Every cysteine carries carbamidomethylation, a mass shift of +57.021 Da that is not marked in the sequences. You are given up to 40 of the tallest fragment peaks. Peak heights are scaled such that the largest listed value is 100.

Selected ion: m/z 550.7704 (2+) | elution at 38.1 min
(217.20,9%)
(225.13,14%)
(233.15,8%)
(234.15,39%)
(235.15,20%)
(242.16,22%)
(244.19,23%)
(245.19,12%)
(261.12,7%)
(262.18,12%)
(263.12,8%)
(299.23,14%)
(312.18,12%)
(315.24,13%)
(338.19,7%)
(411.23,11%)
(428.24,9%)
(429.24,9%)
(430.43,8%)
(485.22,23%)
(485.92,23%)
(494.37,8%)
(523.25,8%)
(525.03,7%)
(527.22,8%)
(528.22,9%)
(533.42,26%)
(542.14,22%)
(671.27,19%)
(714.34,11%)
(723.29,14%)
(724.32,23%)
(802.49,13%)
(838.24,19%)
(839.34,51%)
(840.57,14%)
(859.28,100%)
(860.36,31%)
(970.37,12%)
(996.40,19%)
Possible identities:
- LQGMEMVHR 99%
Molecular formula: C45H77N15O13S2; Calculated monoisotopic mass: 1099.5267 Da; Source protein: Protein GrpE (grpE, P15874); Position in protein: 113-121; Species: Bacillus subtilis; Termini: one end was not made by the enzyme; Order not fixed by the main ion series: E5-M6, H8-R9
Peak assignments:
(217.20,9%) "?"
(225.13,14%) "b2-NH3"
(233.15,8%) "?"
(234.15,39%) "?"
(235.15,20%) "?"
(242.16,22%) "b2"
(244.19,23%) "?"
(245.19,12%) "?"
(261.12,7%) "?"
(262.18,12%) "?"
(263.12,8%) "?"
(299.23,14%) "b3"
(312.18,12%) "y2"
(315.24,13%) "?"
(338.19,7%) "?"
(411.23,11%) "y3"
(428.24,9%) "?"
(429.24,9%) "?"
(430.43,8%) "?"
(485.22,23%) "?"
(485.92,23%) "?"
(494.37,8%) "y8++"
(523.25,8%) "?"
(525.03,7%) "?"
(527.22,8%) "?"
(528.22,9%) "?"
(533.42,26%) "?"
(542.14,22%) "?"
(671.27,19%) "y5"
(714.34,11%) "?"
(723.29,14%) "?"
(724.32,23%) "?"
(802.49,13%) "y6"
(838.24,19%) "?"
(839.34,51%) "?"
(840.57,14%) "?"
(859.28,100%) "y7"
(860.36,31%) "y7 13C"
(970.37,12%) "y8-NH3"
(996.40,19%) "?"

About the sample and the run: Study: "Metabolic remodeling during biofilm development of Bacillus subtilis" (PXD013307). Sample: Bacillus subtilis subsp. subtilis NCIB 3610 = ATCC 6051 = DSM 10. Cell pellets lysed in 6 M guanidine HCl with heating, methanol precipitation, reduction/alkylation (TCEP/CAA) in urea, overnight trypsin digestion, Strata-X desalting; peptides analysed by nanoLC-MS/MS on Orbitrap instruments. The sample: strain: NCIB 3610; material: pellicle biofilm cells; time: 32 h. enzyme=trypsin. Which fragmentation method? HCD. Expect fragment mass errors of up to 0.5 m/z.